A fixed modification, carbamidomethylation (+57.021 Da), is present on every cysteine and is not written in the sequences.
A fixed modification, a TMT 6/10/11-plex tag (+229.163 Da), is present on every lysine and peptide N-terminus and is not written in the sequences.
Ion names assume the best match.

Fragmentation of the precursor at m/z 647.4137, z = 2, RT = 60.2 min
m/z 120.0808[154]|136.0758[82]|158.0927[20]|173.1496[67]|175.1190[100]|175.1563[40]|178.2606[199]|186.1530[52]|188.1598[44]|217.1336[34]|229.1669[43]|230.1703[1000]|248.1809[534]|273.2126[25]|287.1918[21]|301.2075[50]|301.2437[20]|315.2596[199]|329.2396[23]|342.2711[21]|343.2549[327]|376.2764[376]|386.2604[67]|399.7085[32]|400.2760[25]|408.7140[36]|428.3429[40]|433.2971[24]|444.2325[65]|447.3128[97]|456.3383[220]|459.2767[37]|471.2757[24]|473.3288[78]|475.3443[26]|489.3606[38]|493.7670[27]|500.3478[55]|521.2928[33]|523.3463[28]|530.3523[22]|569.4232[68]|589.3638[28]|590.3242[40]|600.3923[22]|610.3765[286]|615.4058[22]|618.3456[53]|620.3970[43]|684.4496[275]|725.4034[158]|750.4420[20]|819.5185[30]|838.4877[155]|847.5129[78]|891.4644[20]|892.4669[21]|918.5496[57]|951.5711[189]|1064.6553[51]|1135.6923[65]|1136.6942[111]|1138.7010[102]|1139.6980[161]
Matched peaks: 376.28 [y_1]; 447.31 [y_2]; 610.38 [y_3]; 725.40 [y_4]; 838.49 [y_5]; 951.57 [y_6]; 343.25 [b_1]; 456.34 [b_2]; 569.42 [b_3]; 684.45 [b_4]; 847.51 [b_5]; 918.55 [b_6]; 315.26 [a_1]; 428.34 [a_2]; 819.52 [a_5]; 136.08 [immonium Y]; 230.17 [cleaved tag]
Shortlist:
1. IIIDYAK [secure]
Theoretical neutral mass: 1292.8110 Da | Explained intensity: 56% | Backbone bonds with an ion: 6 of 6 | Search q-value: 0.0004 | Measured neutral mass: 1292.813 Da | Stretches of unproven order: none

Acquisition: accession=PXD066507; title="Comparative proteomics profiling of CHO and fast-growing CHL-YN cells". Species: Cricetulus griseus. RIPA lysis, DTT/iodoacetamide, SP3 cleanup, on-bead trypsin digestion, TMT10plex labelling, pooling, basic reversed-phase fractionation into 24 fractions; nanoLC C18 90 min gradient, Orbitrap Fusion Lumos, data-dependent top-15 HCD MS2. Experimental condition: tmt channels: CHO-K1-IgG cells, CHL-YN-IgG cells, lung tissue (triplicates); fraction: 24. Digestion: trypsin. MS/MS on Orbitrap Fusion Lumos, fragmentation by HCD.